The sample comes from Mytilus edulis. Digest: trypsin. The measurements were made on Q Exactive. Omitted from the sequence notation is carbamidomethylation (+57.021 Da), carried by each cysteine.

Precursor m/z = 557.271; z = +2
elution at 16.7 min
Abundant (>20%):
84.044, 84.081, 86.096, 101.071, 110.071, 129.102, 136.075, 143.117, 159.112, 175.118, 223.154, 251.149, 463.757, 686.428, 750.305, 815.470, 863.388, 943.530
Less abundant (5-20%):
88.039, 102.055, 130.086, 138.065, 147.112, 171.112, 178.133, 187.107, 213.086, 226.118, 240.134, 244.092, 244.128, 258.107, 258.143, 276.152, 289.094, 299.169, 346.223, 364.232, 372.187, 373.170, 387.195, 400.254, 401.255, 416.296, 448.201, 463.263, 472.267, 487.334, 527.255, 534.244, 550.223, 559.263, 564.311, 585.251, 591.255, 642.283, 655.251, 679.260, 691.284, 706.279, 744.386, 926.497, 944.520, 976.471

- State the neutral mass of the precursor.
  Neutral mass: 1112.527 Da; formula: (m/z − 1.00728) × 2.

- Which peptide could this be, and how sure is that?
  - HIIAECQDK	confident

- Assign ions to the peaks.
  84.04 [imm(E-H2O)] | 84.08 [imm(K-NH3)] | 86.10 [imm(L/I)] | 88.04 [imm(D)] | 101.07 [imm(Q)] | 102.06 [imm(E)] | 110.07 [imm(H)] | 129.10 [y1-H2O] | 130.09 [y1-NH3] | 147.11 [y1] | 223.15 [a2] | 244.13 [y2-H2O] | 251.15 [b2] | 346.22 [b3-H2O] | 364.23 [b3] | 372.19 [y3-H2O] | 373.17 [y3-NH3] | 550.22 [y4] | 564.31 [b5] | 750.31 [y6] | 863.39 [y7] | 976.47 [y8]

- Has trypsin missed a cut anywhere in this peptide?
  None.